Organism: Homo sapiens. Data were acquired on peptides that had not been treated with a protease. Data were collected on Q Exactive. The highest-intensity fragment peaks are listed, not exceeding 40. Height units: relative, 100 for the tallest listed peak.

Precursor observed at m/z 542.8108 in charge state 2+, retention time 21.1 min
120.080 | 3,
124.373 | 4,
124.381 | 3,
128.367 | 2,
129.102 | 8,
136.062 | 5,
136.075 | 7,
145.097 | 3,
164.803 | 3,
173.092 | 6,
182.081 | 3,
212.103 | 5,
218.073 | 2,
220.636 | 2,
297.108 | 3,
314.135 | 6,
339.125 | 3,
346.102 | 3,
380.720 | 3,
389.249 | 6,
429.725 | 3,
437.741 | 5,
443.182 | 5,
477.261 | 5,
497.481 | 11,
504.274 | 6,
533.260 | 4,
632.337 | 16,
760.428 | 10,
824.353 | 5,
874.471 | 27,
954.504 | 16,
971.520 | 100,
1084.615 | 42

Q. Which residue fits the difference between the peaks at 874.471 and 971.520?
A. Taking the difference yields 97.049, in agreement with proline (P), residue mass 97.053.

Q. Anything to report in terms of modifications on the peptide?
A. Modifications to report: none.

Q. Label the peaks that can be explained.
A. int. PN = 212.103; y6^2+ = 380.720; y3 = 389.249; y7^2+ = 437.741; b8^2+ = 477.261; y4 = 504.274; y5 = 632.337; y6 = 760.428; y7 = 874.471; y8-17 = 954.504; y8 = 971.520

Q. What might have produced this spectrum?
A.
1) IPNKQDRTL 0.99

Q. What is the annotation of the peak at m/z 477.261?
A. m/z 477.261 is due to b8^2+, that is, the first 8 residues (IPNKQDRT), charge 2+.

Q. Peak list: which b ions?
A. b8.